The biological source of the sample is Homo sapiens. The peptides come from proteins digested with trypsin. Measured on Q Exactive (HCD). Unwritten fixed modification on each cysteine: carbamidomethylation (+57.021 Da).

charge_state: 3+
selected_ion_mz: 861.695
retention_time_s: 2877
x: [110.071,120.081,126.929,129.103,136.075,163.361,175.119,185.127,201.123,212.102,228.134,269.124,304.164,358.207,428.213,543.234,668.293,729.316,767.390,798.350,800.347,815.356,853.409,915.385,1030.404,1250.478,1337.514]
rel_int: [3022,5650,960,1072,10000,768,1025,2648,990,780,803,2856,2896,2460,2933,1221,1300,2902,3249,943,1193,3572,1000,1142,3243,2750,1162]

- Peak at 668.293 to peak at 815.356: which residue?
  The peaks are 147.063 apart, matching phenylalanine (F) with residue mass 147.068.

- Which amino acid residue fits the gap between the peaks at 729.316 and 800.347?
  The two peaks differ by 71.031; this matches alanine (A), residue mass 71.037.

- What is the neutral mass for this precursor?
  First m/z − 1.00728, then × 3: 2582.063 Da.

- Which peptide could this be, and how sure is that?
  NVHTTDFPGNYSGYDDAWDQDR[Label:13C(6)15N(4)]
Chance of being right: 0.99
Not ruled out: none

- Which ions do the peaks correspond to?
  m/z 110.071: imm H
m/z 120.081: imm F
m/z 136.075: imm Y
m/z 185.127: y1
m/z 269.124: internal-PGN
m/z 428.213: y3
m/z 543.234: y4
m/z 668.293: b6
m/z 729.316: y5
m/z 798.350: b7-17
m/z 800.347: y6
m/z 815.356: b7
m/z 915.385: y7
m/z 1030.404: y8
m/z 1250.478: y10
m/z 1337.514: y11

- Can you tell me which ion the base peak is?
  It is imm Y at m/z 136.075: the immonium ion of tyrosine.